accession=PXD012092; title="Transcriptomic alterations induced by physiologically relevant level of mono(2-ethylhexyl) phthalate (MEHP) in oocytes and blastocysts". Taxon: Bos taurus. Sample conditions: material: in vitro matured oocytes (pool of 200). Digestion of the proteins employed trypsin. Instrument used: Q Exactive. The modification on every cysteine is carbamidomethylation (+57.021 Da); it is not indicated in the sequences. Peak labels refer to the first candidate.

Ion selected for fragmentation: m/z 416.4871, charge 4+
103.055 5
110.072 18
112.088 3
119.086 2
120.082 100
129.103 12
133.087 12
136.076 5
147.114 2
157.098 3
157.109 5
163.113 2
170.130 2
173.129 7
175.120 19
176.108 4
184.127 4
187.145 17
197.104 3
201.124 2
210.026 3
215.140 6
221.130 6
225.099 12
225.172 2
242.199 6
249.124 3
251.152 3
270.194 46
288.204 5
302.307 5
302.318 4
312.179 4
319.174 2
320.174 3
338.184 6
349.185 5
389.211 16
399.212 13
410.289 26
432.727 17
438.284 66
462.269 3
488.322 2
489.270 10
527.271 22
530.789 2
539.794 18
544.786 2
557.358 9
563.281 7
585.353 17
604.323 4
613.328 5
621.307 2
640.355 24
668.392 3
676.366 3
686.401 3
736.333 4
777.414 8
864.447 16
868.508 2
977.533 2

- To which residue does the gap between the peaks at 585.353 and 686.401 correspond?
  The residue matching the gap of 101.048 is threonine (T), residue mass 101.048.

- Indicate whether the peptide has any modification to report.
  No modification to report.

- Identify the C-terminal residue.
  R, that is, arginine.

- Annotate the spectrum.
  110.07 = immonium H, 112.09 = immonium R-NH3, 120.08 = immonium F, 157.11 = y1-H2O, 173.13 = internal-LS-CO, 175.12 = y1, 184.13 = b3++, 187.15 = internal-TL-CO, 197.10 = internal-SH-CO, 201.12 = internal-LS, 215.14 = internal-TL, 221.13 = internal-FT-CO, 225.10 = internal-SH, 242.20 = a2, 249.12 = internal-FT, 251.15 = internal-HL, 270.19 = b2, 312.18 = y2, 320.17 = internal-LSH-H2O, 338.18 = internal-LSH, 389.21 = y6++, 399.21 = y3, 410.29 = a4, 432.73 = y7++, 438.28 = b4, 489.27 = y8++, 527.27 = y4, 530.79 = y9-H2O++, 539.79 = y9++, 557.36 = a5, 585.35 = b5, 604.32 = y10-H2O++, 613.33 = y10++, 640.36 = y5, 668.39 = b6-H2O, 686.40 = b6, 777.41 = y6, 864.45 = y7, 868.51 = b8-H2O, 977.53 = y8

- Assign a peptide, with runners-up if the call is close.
  RLPAFTLSHLQSHR, probability 99%